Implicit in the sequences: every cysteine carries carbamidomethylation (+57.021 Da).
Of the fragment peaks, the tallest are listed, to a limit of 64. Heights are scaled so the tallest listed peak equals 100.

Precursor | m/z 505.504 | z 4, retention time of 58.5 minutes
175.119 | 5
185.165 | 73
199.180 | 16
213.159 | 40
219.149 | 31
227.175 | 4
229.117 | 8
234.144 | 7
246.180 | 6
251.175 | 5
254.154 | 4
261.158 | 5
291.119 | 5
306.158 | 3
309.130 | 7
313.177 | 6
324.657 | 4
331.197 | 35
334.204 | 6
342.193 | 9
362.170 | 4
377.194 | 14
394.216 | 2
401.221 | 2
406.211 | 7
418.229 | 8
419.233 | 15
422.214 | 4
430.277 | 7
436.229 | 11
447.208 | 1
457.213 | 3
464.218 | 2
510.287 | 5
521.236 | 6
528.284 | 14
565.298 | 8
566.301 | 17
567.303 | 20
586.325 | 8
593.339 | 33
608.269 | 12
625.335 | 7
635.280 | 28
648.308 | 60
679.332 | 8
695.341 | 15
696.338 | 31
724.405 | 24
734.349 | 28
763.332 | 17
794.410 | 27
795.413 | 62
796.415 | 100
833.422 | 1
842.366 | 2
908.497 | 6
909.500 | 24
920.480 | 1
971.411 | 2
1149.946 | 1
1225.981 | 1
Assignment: GNHLIGNTIKEYASDCVK, 99%
Modified residues: only the fixed ones
Cleavages seen: 8 of 17
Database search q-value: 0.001
From protein: EGF-like domain-containing protein (LOC106606371, A0A1S3S0Q1)
Taxon: Salmo salar
Residues the ladder does not order: G1-H3, I5-K10, Y12-A13, V17-K18
Annotated peaks: 246.180 y2; 406.211 y3; 521.236 y4; 608.269 y5; 842.366 y7; 971.411 y8; 309.130 b3; 422.214 b4; 291.119 b3-H2O; 394.216 a4

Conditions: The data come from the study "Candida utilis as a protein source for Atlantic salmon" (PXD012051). Sample origin: Salmo salar. Experimental condition: material: blood plasma. The proteins underwent trypsin digestion. The measurements were made on Q Exactive.